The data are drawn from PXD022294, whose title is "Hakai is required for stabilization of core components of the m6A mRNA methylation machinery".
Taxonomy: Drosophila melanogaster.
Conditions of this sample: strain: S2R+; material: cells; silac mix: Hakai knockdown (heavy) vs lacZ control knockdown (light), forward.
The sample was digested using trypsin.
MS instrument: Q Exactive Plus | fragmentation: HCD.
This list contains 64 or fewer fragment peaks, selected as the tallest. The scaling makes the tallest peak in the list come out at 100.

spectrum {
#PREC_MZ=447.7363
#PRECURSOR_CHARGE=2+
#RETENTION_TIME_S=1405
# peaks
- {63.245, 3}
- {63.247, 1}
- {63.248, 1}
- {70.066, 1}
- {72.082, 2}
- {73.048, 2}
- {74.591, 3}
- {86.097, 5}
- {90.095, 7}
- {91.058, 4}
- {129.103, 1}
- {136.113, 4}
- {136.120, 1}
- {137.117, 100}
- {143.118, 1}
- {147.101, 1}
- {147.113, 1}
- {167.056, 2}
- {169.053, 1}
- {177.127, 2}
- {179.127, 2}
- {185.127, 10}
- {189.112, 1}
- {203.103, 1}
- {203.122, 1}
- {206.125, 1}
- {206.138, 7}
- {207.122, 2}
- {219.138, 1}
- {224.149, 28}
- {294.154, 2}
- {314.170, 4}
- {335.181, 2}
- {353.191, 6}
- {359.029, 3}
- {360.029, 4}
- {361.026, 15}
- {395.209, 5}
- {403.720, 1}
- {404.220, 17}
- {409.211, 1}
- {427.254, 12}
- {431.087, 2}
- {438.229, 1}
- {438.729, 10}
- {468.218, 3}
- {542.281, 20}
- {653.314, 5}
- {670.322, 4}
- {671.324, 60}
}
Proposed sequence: SK[Label:13C(6)15N(2)]EDIER[Label:13C(6)15N(4)] (confidence 65%)
Precursor neutral mass: 893.458 Da
Fragment ions: 185.127 y1+ | 314.170 y2+ | 427.254 y3+ | 542.281 y4+ | 671.324 y5+ | 404.220 y6++ | 224.149 b2+ | 353.191 b3+ | 468.218 b4+ | 653.314 y5-H2O+ | 206.138 b2-H2O+ | 207.122 b2-NH3+ | 335.181 b3-H2O+ | 438.729 parent-H2O++ | 86.097 immonium L/I